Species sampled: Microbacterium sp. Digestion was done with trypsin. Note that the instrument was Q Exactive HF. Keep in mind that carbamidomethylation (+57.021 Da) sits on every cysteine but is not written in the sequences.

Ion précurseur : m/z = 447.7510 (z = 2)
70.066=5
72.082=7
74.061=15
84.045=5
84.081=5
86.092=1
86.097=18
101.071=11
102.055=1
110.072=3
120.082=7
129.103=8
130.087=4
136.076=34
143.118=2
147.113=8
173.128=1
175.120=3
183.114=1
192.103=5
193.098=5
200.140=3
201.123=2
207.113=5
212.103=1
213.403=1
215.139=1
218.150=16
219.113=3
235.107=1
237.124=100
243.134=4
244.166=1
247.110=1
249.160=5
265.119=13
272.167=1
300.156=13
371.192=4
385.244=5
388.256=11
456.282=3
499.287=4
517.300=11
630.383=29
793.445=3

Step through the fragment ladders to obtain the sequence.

The neutral mass calculated from the precursor m/z 447.7510 and charge 2+ is 893.487 Da.

y series, C-terminal end first, starting from the mass of water plus a proton (19.018):
y1 147.113: +128.095 = K
y2 218.150: +71.037 = A
y4 388.256: +170.106 = possibly A + V, or G + L/I (order not shown)
y5 517.300: +129.044 = E
y6 630.383: +113.083 = L/I
y7 793.445: +163.062 = Y
From the final y ion to the whole peptide (MH+): 101.05 = T

These steps get as far as TYLE[170.106 Da]AK, leaving the gaps open. Leu and Ile weigh the same, so both are written L.

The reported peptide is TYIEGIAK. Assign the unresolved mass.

GI accounts for the 170.106 gap (calc. 170.106).
Total: 893.486 Da calculated, 893.487 Da from the precursor.

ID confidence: 99%
Ion assignments: 74.061 -> a1 | 84.045 -> imm(E-H2O) | 84.081 -> imm(K-NH3) | 86.097 -> imm(L/I) | 102.055 -> imm(E) | 129.103 -> y1-H2O | 130.087 -> y1-NH3 | 136.076 -> imm(Y) | 147.113 -> y1 | 200.140 -> y2-H2O | 201.123 -> y2-NH3 | 215.139 -> int. IE-CO | 218.150 -> y2 | 237.124 -> a2 | 243.134 -> int. IE | 247.110 -> b2-H2O | 265.119 -> b2 | 300.156 -> int. IEG | 371.192 -> int. EGIA | 388.256 -> y4 | 499.287 -> y5-H2O | 517.300 -> y5 | 630.383 -> y6 | 793.445 -> y7